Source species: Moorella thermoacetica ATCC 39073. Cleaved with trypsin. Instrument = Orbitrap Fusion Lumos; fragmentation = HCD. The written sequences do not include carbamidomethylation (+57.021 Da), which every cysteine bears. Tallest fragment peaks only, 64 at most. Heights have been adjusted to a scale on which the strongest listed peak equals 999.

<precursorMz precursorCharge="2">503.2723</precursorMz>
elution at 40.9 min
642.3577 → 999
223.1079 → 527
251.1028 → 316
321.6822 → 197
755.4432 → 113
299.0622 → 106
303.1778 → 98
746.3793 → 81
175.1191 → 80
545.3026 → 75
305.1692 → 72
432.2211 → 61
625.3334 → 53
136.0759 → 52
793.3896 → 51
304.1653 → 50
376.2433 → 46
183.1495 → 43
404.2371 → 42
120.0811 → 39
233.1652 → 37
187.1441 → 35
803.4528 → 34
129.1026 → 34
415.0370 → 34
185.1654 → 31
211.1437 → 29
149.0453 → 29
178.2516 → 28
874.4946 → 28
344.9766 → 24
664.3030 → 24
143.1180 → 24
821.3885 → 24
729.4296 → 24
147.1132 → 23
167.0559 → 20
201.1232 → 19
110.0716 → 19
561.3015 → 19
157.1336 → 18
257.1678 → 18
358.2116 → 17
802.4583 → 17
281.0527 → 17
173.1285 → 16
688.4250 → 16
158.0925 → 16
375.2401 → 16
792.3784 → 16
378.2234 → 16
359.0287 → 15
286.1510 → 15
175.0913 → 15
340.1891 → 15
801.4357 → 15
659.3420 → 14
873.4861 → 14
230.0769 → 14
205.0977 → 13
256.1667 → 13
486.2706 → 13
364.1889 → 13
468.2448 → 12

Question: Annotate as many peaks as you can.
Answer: 136.08 = Imm-Y; 158.09 = y1-17; 175.12 = y1; 183.15 = int(IP-28); 211.14 = int(IP); 223.11 = a2; 251.10 = b2; 286.15 = y2-17; 303.18 = y2; 321.68 = y5^2; 340.19 = int(PLE); 364.19 = b3; 378.22 = y6^2; 432.22 = y3; 468.24 = int(PLEQ); 545.30 = y4; 625.33 = y5-17; 642.36 = y5; 755.44 = y6

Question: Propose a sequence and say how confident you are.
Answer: {"SYIPLEQR": "firm"}

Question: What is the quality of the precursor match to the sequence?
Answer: From the calculated m/z, 503.2718, an error of +0.9 ppm follows.